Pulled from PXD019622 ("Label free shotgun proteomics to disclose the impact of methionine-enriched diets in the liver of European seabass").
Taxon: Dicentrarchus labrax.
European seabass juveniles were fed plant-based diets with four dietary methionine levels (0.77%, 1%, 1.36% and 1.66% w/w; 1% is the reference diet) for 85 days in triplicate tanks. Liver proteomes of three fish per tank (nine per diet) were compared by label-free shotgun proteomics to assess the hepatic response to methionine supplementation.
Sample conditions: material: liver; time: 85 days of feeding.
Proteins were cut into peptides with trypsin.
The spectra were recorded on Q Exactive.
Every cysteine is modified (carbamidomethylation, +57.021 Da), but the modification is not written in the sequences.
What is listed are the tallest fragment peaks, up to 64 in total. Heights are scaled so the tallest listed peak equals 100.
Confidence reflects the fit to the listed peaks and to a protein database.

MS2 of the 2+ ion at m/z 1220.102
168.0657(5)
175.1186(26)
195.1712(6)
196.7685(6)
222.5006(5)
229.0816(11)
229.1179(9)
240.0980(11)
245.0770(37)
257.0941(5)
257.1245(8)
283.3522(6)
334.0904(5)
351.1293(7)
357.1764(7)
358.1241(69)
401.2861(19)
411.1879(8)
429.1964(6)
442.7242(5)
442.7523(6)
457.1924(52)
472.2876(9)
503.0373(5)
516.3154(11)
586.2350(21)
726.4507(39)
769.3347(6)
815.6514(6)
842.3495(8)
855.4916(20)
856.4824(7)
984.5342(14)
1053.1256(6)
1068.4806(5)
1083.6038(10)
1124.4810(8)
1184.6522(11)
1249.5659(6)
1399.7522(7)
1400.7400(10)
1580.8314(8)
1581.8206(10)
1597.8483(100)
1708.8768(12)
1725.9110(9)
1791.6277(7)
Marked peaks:
| m/z | ion |
|---|---|
| 175.1186 | y1 |
| 229.0816 | b2 |
| 229.1179 | internal-EV |
| 245.0770 | internal-DE |
| 257.1245 | internal-QQ |
| 357.1764 | internal-VEQ |
| 358.1241 | b3 |
| 401.2861 | y3 |
| 429.1964 | a4 |
| 457.1924 | b4 |
| 516.3154 | y4 |
| 586.2350 | b5 |
| 726.4507 | y6 |
| 842.3495 | b7 |
| 855.4916 | y7 |
| 984.5342 | y8 |
| 1083.6038 | y9 |
| 1124.4810 | b10-NH3 |
| 1184.6522 | y10 |
| 1399.7522 | y12 |
| 1597.8483 | y14 |
| 1708.8768 | y15-NH3 |
| 1725.9110 | y15 |
Possible sequences:
- (ac)-ADEVEQQPTTNTVEEPLDLIR: confident, 99%
Modified residues: acetylation on the N-terminus
Elemental formula: C103H167N27O41
Share of listed intensity explained: 76%
Cleavages seen: 15 of 20
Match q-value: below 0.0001
Protein match: U6 snRNA-associated Sm-like protein LSm3 (LSM3, A0A8P4GUG3)
Position in protein: 2-22
Species: Dicentrarchus labrax
Precursor neutral mass: 2438.189 Da
Residues the ladder does not order: A1-D2, P8-T9, T10-N11, P16-L17